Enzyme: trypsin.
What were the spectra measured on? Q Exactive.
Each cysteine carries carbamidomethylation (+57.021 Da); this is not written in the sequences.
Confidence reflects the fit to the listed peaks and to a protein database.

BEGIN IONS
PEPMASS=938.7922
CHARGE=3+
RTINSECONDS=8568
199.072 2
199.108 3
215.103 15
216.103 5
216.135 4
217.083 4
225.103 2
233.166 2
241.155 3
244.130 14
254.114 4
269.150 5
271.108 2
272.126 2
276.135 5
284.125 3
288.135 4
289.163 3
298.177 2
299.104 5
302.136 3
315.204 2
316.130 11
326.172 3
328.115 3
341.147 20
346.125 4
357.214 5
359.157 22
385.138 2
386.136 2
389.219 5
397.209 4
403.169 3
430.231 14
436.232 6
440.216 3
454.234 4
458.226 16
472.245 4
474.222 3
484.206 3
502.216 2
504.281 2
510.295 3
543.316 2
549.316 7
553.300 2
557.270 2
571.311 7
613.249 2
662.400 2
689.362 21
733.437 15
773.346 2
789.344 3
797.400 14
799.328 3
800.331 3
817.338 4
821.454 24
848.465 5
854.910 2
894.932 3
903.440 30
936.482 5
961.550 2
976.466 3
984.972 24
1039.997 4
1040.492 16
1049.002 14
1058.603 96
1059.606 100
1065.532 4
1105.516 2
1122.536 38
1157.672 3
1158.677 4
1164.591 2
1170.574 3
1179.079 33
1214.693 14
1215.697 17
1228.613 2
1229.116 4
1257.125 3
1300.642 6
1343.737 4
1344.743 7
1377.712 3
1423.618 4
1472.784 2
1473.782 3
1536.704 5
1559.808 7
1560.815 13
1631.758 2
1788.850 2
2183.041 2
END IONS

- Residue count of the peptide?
  Peptide length = 25 residues.

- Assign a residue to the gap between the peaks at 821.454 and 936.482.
  The difference is 115.028, which corresponds to aspartate (D), residue mass 115.027.

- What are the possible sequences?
  1) DVSGVLFQYPDTDGRVEDFTALVDR (0.99)

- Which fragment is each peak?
  199.072: int. DT-H2O, 215.103: b2, 217.083: int. DT, 244.130: int. VSG, 276.135: int. FQ, 284.125: b3-H2O, 302.136: b3, 341.147: b4-H2O, 357.214: int. SGVL, 359.157: b4, 389.219: y3, 430.231: a5, 440.216: b5-H2O, 458.226: b5, 543.316: a6, 553.300: b6-H2O, 571.311: b6, 689.362: y12 2+, 797.400: y14 2+, 821.454: y7, 854.910: y15 2+, 894.932: y16-NH3 2+, 903.440: y16 2+, 936.482: y8, 976.466: y17-NH3 2+, 984.972: y17 2+, 1039.997: y18-H2O 2+, 1040.492: y18-NH3 2+, 1049.002: y18 2+, 1065.532: y9, 1122.536: y19 2+, 1164.591: y10, 1170.574: y20-NH3 2+, 1179.079: y20 2+, 1228.613: y21 2+, 1229.116: y21 2+ isotope, 1257.125: y22 2+, 1300.642: y23 2+, 1377.712: y12, 1788.850: y16-NH3

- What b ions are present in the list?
  b2, b3, b4, b5 and b6.

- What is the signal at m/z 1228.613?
  The peak at m/z 1228.613 comes from y21 2+, that is, the last 21 residues (VLFQYPDTDGRVEDFTALVDR), charge 2+.

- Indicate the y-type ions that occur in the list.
  y3, y7, y8, y9, y10, y12, y14, y15, y16, y17, y18, y19, y20, y21, y22 and y23.

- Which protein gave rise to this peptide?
  Glycine cleavage system P protein (gldc, A0A8C4I757), residues 269 to 293.